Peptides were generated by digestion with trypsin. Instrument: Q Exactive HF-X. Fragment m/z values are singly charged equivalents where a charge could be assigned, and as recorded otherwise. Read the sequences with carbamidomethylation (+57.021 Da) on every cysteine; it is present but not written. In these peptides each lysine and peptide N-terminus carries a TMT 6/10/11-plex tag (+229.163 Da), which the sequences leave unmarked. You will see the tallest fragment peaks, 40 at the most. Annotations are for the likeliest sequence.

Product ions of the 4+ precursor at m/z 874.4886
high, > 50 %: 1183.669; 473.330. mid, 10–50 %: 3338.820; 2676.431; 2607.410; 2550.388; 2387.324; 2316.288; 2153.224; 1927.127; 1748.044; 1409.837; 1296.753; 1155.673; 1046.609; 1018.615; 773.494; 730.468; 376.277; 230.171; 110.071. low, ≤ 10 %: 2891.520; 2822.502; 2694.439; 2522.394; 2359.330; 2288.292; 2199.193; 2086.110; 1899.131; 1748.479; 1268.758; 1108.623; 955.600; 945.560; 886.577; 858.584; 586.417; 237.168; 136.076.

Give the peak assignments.
376.28 y1+ +K, 473.33 y2+ +P, 237.17 y2++, 586.42 y3+ +L, 730.47 y5+ +GS, 945.56 y8+ +GSA, 1108.62 y9+ +Y, 2086.11 y15+, 2199.19 y16+ +L, 773.49 b3+ +KGE, 886.58 b4+ +I, 1046.61 b5+ +C, 1183.67 b6+ +H, 1296.75 b7+ +L, 1409.84 b8+ +L, 1927.13 b10+ +CK, 2153.22 b12+ +PE, 2316.29 b13+ +Y, 2387.32 b14+ +A, 2550.39 b15+ +Y, 2607.41 b16+ +G, 2694.44 b17+ +S, 2822.50 b19+ +AG, 2676.43 b17-H2O+, 2891.52 b20-H2O+, 858.58 a4+, 1018.62 a5+, 1155.67 a6+, 1268.76 a7+, 1899.13 a10+, 2288.29 a13+, 2359.33 a14+, 2522.39 a15+, 110.07 imm H, 136.08 imm Y, 230.17 whole tag

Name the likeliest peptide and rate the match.
1. KGEICHLLCKPEYAYGSAGSLPK [0.99]

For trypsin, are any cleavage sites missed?
Cleavage did not occur after K1; the total is 1.

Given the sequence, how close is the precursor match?
Error in ppm: +0.5 (calculated m/z 874.4882).

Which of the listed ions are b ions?
b3, b4, b5, b6, b7, b8, b10, b12, b13, b14, b15, b16, b17 and b19.